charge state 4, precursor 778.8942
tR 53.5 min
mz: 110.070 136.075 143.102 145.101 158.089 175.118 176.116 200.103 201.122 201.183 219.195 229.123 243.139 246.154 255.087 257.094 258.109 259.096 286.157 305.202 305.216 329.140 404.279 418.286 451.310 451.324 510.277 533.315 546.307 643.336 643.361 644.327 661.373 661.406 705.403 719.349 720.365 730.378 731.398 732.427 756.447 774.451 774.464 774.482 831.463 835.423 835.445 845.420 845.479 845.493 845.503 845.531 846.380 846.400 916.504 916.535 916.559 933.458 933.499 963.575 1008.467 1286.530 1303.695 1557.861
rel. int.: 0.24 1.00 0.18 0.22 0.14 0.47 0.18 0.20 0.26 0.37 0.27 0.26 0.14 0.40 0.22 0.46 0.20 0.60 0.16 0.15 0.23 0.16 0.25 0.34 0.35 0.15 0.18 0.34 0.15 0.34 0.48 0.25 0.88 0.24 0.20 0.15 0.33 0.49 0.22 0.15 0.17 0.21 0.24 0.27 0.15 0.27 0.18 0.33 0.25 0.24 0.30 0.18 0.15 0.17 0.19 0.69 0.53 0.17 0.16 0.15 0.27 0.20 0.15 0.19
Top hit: [iTRAQ8plex]-VEQIAAIAQELNELDYYDSPSVNAR
Conf.: very high, 99%
Modified residues: an iTRAQ 8-plex tag on the N-terminus
Chemical formula: C129[13C]7H214N35[15N]O47
Calculated mass: 3111.5667 Da
Precursor mass error: -6.1 ppm
Explained intensity: 37%
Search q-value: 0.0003
Species: Felis catus
Neutral mass: 3111.548 Da
Order not shown by the fragments: I7-Y16, S21-N23
Fragment assignments: [(136.075, "Y immonium"), (158.089, "y1-NH3"), (175.118, "y1"), (246.154, "y2"), (404.279, "b1"), (533.315, "b2"), (546.307, "y5"), (643.361, "y6"), (661.373, "b3"), (730.378, "y7"), (756.447, "b4-H2O"), (774.464, "b4"), (845.420, "y8"), (845.503, "b5"), (916.535, "b6"), (1008.467, "y9")]

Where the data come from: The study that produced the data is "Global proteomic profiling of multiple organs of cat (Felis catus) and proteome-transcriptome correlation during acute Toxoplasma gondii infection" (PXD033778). Material from Felis catus was analysed. Digestion enzyme: trypsin. Tandem mass spectra were obtained on TripleTOF 5600.